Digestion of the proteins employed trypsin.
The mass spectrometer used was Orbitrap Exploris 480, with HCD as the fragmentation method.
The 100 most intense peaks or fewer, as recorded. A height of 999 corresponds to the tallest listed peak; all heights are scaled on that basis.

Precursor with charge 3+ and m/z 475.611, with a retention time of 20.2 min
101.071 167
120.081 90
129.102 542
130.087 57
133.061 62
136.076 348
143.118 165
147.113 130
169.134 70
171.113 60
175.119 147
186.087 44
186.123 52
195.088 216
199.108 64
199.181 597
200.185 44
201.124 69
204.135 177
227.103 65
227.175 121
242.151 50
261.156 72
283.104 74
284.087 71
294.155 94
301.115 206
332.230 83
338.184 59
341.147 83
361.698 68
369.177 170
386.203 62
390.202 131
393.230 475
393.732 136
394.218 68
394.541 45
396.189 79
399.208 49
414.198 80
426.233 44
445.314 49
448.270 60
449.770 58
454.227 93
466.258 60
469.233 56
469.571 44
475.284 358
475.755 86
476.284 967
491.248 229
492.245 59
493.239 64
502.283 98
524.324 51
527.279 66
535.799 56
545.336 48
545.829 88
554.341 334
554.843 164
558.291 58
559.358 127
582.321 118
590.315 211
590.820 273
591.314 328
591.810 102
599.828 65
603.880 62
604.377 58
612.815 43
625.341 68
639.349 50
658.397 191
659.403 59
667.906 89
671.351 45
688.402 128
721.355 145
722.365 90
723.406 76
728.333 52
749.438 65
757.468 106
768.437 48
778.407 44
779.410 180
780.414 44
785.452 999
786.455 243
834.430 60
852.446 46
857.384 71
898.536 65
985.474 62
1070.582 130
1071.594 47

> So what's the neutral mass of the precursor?
The neutral mass is 1423.811 Da, from (m/z − 1.00728) × 3.

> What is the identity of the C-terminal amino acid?
K (lysine).

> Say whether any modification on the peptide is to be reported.
No, none.

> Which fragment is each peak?
147.113 = y1; 204.135 = y2; 332.230 = y3; 445.314 = y4; 559.358 = y5; 688.402 = y6; 785.452 = y7; 393.230 = y7^2+; 898.536 = y8; 449.770 = y8^2+; 1070.582 = y10; 535.799 = y10^2+; 599.828 = y11^2+; 227.175 = b2; 527.279 = b5; 129.102 = y1-18; 130.087 = y1-17; 186.123 = y2-18; 590.820 = y11-18^2+; 591.314 = y11-17^2+; 199.181 = a2; 301.115 = int QGD; 341.147 = int PEN; 414.198 = int IQGD; 454.227 = int IPEN; 639.349 = int PENLKG; 101.071 = immonium Q; 200.185 = a2 13C; 393.732 = y7^2+ 13C; 591.810 = y11-17^2+ 13C; 786.455 = y7 13C; 1071.594 = y10 13C

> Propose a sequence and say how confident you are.
IIQGDIPENLKGK - 99%

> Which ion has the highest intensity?
m/z 785.452 is y7: the last 7 residues (PENLKGK), charge 1+.

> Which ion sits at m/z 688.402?
That's y6 at m/z 688.402, in other words the last 6 residues (ENLKGK), charge 1+.

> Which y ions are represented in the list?
y1, y2, y3, y4, y5, y6, y7, y8, y10 and y11.

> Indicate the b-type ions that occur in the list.
b2 and b5.